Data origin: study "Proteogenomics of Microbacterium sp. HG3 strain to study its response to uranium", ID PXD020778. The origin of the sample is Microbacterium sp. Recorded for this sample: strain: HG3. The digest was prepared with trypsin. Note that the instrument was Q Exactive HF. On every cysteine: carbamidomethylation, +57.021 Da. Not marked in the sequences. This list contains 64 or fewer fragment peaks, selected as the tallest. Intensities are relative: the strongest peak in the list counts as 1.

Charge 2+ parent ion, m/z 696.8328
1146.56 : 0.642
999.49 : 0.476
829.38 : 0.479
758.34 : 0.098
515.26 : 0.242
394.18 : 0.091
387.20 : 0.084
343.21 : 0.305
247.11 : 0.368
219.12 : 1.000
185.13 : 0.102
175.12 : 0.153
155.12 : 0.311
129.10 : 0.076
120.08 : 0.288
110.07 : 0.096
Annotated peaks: 175.12 -> y1 +R | 343.21 -> y3 +AP | 515.26 -> y5 +GD | 758.34 -> y7 +QD | 829.38 -> y8 +A | 999.49 -> y10 +GL | 1146.56 -> y11 +F | 247.11 -> b2 +M(+15.99)V | 394.18 -> b3 +F | 387.20 -> b4-CH4SO | 219.12 -> a2 | 185.13 -> internal LA | 120.08 -> immonium F
Sequence: M(+15.99)VFGLAQDGDAPR - almost certain
Modifications: oxidation on M1
Chemical formula: C59H93N17O20S
Mass error: +0.5 ppm
Share of listed intensity explained: 90%
Bonds covered: 7 of 12
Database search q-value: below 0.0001
Residues the ladder does not order: M1-V2, G4-L5, Q7-D8, G9-D10, A11-P12